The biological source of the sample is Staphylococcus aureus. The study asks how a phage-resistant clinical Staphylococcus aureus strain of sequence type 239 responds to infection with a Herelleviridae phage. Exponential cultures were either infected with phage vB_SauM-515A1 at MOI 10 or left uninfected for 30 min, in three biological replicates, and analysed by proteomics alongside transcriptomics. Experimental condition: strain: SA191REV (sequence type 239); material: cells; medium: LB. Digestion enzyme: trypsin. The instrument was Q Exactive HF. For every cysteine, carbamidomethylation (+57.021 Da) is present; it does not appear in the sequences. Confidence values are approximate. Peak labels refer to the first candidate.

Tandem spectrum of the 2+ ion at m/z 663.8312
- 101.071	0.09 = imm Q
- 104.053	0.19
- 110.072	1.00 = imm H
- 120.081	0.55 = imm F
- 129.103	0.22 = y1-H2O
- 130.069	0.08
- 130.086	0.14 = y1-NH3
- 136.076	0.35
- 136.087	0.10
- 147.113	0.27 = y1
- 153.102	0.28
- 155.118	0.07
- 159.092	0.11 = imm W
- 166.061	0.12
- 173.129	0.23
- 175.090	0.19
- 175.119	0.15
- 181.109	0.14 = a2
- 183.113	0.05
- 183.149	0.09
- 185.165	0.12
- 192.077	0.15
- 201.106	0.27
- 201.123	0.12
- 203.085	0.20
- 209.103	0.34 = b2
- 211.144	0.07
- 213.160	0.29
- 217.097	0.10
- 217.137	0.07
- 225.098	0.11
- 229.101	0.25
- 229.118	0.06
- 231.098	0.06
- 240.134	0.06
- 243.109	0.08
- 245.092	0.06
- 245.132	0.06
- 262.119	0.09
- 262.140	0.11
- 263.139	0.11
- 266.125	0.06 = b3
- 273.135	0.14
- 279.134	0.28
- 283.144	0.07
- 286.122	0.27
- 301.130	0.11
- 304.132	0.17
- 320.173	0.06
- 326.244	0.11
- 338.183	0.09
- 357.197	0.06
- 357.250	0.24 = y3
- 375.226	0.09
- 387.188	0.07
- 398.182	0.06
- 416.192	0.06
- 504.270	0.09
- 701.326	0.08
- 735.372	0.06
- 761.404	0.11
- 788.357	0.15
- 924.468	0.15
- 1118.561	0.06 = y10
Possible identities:
1) AHGGAWFQDPLK, 0.40
2) none of these, 0.60
Measured neutral mass: 1325.648 Da